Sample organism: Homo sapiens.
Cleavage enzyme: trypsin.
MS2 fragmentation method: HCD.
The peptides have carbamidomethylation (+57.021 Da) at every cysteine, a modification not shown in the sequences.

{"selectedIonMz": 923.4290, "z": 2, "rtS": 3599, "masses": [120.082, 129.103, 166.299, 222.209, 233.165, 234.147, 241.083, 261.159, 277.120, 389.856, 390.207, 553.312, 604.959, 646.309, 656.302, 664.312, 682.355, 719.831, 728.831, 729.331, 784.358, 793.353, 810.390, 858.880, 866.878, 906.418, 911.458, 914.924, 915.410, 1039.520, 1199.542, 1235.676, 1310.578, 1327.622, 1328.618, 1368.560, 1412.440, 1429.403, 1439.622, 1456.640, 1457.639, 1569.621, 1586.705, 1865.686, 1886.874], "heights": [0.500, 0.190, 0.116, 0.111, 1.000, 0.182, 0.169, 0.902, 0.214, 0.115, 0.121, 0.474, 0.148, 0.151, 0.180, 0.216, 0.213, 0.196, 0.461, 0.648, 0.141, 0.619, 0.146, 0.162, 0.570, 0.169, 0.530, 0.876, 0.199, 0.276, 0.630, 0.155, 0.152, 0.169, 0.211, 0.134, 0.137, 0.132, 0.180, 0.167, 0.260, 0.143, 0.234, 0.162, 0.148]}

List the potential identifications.
IFEEQCQTQERYSK
Match confidence: very high, 99%

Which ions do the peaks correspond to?
234.147: y2 +SK, 553.312: y4 +RY, 682.355: y5 +E, 911.458: y7 +TQ, 1039.520: y8 +Q, 1199.542: y9 +C, 1327.622: y10 +Q, 664.312: y10^2+, 1456.640: y11 +E, 728.831: y11^2+, 793.353: y12^2+ +E, 866.878: y13^2+ +F, 261.159: b2 +IF, 390.207: b3 +E, 129.103: y1-18, 1310.578: y10-17, 1439.622: y11-17, 719.831: y11-18^2+, 784.358: y12-18^2+, 233.165: a2, 914.924: precursor-17^2+, 277.120: int FE, 120.082: F immonium, 729.331: y11^2+ M+1, 1328.618: y10 M+1, 1457.639: y11 M+1

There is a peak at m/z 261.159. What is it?
m/z 261.159 is assigned as b2, that is, the first 2 residues (IF), charge 1+.